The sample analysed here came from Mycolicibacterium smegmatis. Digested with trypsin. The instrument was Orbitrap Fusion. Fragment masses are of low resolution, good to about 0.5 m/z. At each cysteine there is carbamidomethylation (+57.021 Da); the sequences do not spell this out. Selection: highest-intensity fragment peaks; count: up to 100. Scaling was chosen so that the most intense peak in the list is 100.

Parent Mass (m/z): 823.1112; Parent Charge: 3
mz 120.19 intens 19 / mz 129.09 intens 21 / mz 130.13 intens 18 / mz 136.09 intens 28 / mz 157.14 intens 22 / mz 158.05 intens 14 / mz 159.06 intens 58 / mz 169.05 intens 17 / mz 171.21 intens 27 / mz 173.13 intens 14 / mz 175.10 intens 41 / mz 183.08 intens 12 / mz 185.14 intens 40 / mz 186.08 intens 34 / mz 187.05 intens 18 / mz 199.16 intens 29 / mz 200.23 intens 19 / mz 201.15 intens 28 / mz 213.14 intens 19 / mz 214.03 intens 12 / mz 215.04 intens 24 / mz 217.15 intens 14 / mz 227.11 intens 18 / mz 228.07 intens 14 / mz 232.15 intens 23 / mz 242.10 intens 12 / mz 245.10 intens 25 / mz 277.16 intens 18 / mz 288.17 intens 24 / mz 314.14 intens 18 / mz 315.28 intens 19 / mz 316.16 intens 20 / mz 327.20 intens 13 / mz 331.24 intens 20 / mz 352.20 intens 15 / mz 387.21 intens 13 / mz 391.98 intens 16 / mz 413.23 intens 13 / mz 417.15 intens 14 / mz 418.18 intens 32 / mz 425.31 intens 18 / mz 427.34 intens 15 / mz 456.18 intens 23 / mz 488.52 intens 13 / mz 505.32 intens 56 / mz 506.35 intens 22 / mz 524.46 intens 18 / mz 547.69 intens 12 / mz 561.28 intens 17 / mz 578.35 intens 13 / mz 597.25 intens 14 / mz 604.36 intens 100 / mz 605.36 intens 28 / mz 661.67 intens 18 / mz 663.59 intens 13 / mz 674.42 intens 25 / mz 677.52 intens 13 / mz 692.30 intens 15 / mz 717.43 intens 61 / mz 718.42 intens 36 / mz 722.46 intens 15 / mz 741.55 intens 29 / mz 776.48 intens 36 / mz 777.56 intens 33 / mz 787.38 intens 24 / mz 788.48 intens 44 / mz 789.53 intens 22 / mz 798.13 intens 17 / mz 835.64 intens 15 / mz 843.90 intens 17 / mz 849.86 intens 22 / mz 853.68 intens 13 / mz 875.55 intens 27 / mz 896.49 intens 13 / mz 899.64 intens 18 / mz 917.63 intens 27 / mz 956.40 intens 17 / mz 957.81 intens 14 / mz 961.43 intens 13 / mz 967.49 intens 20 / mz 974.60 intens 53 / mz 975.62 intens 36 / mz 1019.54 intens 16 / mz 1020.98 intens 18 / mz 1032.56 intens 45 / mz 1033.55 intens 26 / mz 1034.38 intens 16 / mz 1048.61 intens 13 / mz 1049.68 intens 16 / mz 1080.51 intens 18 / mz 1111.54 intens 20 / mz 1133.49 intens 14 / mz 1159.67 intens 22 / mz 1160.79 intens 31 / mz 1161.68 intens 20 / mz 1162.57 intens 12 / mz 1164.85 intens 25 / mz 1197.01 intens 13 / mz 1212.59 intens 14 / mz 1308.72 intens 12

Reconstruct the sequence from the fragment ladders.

The neutral mass calculated from the precursor m/z 823.1112 and charge 3+ is 2466.312 Da.

y-ion ladder, read starting at the C-terminus, from H2O plus a proton (19.018):
y1 175.10: +156.08 = R
y2 232.15: +57.05 = G
y3 331.24: +99.09 = V
y4 418.18: +86.94 = S
y5 505.32: +87.14 = S
y6 604.36: +99.04 = V
y7 717.43: +113.07 = L/I
y8 788.48: +71.05 = A
y9 917.63: +129.15 = E
y10 1032.56: +114.93 = D
y12 1308.72: +276.16 = a mass that would fit E + F, or E + M(+15.99), or L/I + Y
Taking the last y ion from MH+ leaves 1158.60 = a gap (residues unknown)

The b ladder begins at 1.007 (a proton) and is read from the N-terminus:
b2 199.16: +198.15 = a mass that would fit P + T, or V + V
b4 425.31: +226.15 = a mass that would fit E + P, or L/I + L/I
b5 524.46: +99.15 = V
b7 776.48: +252.02 = a mass that would fit D + H
b8 875.55: +99.07 = V
b9 974.60: +99.05 = V
b11 1159.67: +185.07 = a mass that would fit A + N, or G + K/Q

Putting the steps together: [gap 198.15][gap 226.15]V[gap 252.02]VV[gap 185.07][gap 276.16]DEALVSSVGR. This is not a full sequence. I and L are not distinguished.

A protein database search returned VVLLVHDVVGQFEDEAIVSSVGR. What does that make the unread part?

198.15: VV, 198.137 by calculation
226.15: LL, 226.168 by calculation
252.02: HD, 252.086 by calculation
185.07: GQ, 185.080 by calculation
276.16: FE, 276.111 by calculation
Total: 2466.312 Da calculated, 2466.312 Da from the precursor.

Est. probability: 0.99
Annotation:
ion	m/z
F immonium	120.19
a2	171.21
y1	175.10
b2	199.16
y2	232.15
y3	331.24
y4	418.18
b4	425.31
y5	505.32
b5	524.46
y6	604.36
y6 isotope	605.36
y7	717.43
b7	776.48
y8	788.48
y8 isotope	789.53
b8	875.55
y9	917.63
b9	974.60
b9 isotope	975.62
y10	1032.56
y10 isotope	1033.55
b11	1159.67
y12	1308.72